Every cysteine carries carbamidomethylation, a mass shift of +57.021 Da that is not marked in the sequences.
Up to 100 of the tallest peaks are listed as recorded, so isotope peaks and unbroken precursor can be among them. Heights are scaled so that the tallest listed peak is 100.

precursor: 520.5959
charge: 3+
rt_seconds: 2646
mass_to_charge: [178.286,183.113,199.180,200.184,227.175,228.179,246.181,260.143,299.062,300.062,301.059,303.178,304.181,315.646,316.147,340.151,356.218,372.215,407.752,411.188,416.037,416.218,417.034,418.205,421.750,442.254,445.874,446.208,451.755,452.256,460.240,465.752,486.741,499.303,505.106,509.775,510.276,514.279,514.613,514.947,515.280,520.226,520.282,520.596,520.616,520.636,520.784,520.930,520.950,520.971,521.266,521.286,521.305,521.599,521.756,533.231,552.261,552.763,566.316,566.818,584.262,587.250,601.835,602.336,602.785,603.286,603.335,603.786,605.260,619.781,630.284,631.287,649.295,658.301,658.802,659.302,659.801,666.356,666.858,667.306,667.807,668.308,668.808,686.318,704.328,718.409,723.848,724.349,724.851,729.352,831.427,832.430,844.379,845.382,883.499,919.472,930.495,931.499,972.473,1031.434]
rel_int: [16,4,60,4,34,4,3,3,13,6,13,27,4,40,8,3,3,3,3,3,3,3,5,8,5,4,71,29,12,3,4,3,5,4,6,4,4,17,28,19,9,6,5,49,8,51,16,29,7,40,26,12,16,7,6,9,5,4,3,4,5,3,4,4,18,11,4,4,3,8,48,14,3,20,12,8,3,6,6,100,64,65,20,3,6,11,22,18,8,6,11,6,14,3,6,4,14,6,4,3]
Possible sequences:
  LLETMKDVPDDQR | confident
Modifications: none
Monoisotopic mass: 1558.7661 Da
Precursor mass error: -0.2 ppm
Intensity explained: 57%
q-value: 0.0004
Source protein: dITP/XTP pyrophosphatase (rdgB, P52061)
Taxon: Escherichia coli
Neutral mass: 1558.766 Da
Order not fixed by the main ion series: Q12-R13
Fragment matches: y2 303.178, y3 418.205, y4 533.231, y5 630.284, y5++ 315.646, y6 729.352, y7 844.379, y8 972.473, y8++ 486.741, y9++ 552.261, y10++ 602.785, y11++ 667.306, y12++ 723.848, b2 227.175, b3 356.218, b7 831.427, b7++ 416.218, b8 930.495, b8++ 465.752, b9++ 514.279, y11-H2O++ 658.301, a2 199.180, p+++ 520.596, internal-MK 260.143, a2 iso1 200.184, b2 iso1 228.179, y2 iso1 304.181, y5++ iso1 316.147, y9++ iso1 552.763, y10++ iso1 603.286, y10++ iso2 603.786, y5 iso1 631.287, y11-H2O++ iso1 658.802, y11-H2O++ iso2 659.302, y11-H2O++ iso3 659.801, y11++ iso1 667.807, y11++ iso2 668.308, y11++ iso3 668.808, y12++ iso1 724.349, y12++ iso2 724.851, b7 iso1 832.430, y7 iso1 845.382, b8 iso1 931.499

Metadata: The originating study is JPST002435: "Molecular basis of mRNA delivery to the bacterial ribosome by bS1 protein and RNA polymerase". The sample comes from Escherichia coli. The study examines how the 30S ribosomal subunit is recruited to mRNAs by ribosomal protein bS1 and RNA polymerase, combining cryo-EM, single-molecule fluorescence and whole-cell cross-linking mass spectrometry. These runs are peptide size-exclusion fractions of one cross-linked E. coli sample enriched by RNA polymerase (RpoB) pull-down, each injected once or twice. Sample conditions: fraction: peptide SEC fraction 11. The sample was digested using trypsin. The spectra were recorded on Orbitrap Fusion Lumos.